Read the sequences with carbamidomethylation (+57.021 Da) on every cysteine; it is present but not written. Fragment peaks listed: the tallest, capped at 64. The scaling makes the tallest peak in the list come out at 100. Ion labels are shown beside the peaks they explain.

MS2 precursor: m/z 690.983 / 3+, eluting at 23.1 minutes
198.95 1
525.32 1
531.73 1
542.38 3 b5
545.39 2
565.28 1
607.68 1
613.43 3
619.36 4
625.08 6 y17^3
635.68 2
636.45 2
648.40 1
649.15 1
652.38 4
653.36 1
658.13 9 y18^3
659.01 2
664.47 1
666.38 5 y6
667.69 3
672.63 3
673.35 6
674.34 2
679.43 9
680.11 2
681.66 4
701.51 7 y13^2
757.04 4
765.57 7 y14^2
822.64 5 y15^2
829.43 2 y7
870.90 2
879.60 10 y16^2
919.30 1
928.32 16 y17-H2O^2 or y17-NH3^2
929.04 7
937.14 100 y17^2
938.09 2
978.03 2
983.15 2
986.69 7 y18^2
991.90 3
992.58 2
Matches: {"VVDNNQGGGTHYYPNNHGK": "firm, 99%"}
PTMs: none
Explained intensity: 68%

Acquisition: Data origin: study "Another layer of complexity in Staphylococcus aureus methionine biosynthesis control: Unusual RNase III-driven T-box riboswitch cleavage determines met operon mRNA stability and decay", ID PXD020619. Source species: Staphylococcus aureus subsp. aureus str. Newman. Protein cleavage by trypsin. Fragmentation method: CID. MS2 resolution: low (0.5 m/z tolerance).